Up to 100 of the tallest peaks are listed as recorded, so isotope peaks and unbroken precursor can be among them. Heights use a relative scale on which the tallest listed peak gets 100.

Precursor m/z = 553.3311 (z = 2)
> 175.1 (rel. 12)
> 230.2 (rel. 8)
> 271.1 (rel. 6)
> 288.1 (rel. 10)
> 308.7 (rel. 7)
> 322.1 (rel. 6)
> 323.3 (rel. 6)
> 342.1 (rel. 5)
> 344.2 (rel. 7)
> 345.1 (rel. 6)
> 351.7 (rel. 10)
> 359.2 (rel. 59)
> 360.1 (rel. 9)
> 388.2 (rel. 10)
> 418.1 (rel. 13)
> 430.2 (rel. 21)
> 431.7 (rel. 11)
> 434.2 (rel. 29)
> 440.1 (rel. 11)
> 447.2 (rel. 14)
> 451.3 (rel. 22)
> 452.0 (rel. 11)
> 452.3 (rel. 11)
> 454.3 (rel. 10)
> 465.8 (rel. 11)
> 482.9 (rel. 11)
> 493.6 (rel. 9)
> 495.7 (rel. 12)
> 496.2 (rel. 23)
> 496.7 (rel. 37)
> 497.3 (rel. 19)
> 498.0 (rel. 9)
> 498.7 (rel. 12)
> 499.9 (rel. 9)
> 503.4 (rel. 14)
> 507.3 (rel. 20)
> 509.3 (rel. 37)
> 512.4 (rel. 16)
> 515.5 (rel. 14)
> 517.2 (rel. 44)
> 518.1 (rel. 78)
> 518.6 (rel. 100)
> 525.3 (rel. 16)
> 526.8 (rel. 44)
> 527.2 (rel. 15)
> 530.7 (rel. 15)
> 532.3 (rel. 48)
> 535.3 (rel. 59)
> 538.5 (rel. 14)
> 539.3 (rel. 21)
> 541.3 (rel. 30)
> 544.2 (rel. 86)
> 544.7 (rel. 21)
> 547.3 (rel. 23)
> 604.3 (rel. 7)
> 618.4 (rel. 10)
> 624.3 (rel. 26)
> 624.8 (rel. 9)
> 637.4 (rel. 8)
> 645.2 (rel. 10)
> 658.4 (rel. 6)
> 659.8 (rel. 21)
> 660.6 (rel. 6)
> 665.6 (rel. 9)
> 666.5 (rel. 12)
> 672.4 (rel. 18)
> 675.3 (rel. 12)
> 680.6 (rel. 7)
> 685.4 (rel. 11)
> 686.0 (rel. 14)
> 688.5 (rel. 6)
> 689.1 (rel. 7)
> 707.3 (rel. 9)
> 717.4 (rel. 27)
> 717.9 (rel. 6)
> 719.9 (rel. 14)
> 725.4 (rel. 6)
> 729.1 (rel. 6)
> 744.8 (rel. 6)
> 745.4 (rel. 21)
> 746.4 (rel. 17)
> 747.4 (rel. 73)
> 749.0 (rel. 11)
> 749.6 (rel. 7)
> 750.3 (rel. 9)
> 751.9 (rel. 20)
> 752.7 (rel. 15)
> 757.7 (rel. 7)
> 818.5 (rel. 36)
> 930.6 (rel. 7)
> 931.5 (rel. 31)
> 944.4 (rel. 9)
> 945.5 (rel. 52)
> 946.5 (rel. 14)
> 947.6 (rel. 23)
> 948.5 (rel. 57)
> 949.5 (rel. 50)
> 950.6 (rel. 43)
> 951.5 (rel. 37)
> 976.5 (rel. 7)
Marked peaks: y1 +R = 175.1, y2 +L = 288.1, y3 +A = 359.2, y6 +LAE = 672.4, b1 +[+304.2071]-E = 434.2, b2 +L = 547.3, b3 +A = 618.4, b4 +E = 747.4, b5 +A = 818.5, b6 +L = 931.5, y3-NH3 = 342.1, p-H2O++ = 544.2, y3 13C = 360.1
Best candidate: [+304.2071]-ELAEALR - strong
Mods: a TMTpro tag on the N-terminus; Molecular formula: C42[13C]7H85N11[15N]2O15; Calculated monoisotopic mass: 1104.6464 Da; Share of listed intensity explained: 20%; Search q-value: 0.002; Order not shown by the fragments: none

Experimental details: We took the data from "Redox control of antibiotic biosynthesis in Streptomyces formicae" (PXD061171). Origin (species): Streptomyces formicae. Proteins were subjected to digestion with trypsin. Instrument used: Orbitrap Eclipse. Fragmentation used: CID. Expect fragment mass errors of up to 0.5 m/z.